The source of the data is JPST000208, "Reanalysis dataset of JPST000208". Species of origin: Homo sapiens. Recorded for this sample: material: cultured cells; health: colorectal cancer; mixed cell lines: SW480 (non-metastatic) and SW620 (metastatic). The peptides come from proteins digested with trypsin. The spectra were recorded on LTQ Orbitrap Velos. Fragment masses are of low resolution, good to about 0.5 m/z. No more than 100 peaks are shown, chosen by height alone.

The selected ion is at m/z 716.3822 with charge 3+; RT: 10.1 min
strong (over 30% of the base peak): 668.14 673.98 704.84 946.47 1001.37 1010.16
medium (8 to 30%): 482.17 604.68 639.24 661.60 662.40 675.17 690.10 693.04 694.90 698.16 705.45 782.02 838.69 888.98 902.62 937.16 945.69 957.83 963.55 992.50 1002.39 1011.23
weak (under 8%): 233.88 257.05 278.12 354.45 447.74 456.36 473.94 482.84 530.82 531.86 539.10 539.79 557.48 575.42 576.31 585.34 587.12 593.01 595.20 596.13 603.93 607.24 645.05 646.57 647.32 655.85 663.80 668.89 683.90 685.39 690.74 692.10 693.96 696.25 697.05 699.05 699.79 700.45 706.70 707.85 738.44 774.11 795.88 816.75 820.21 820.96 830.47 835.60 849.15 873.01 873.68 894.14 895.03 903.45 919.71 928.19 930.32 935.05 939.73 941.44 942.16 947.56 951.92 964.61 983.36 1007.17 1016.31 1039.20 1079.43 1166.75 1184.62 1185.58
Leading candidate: KQSQLVQEKDHLRGEHSK
Estimated confidence: 99%
Also possible: -
Modified residues: none; Monoisotopic mass: 2146.1243 Da; Mass error: +0.2 ppm; Intensity explained: 45%; Protein match: Alpha-taxilin (TXLNA, P40222); Protein positions: 216-233; Neutral mass: 2146.125 Da; Residues whose order the peaks leave open: V6-E8, K9-D10, L12-E15
Peak identities:
257.05  b2
482.17  y4-H2O or y8²⁺
585.34  b5
661.60  b11²⁺
668.14  y11²⁺ or b17³⁺
673.98  y17³⁺
782.02  y13²⁺
838.69  y14²⁺
888.98  b15²⁺
902.62  y15²⁺
937.16  y16-H2O²⁺
941.44  b8
946.47  y16²⁺
957.83  b16²⁺
963.55  y8
964.61  y8 13C
992.50  b17-NH3²⁺ or b17-H2O²⁺
1001.37  b17²⁺
1010.16  y17²⁺
1184.62  b10
1185.58  b10 13C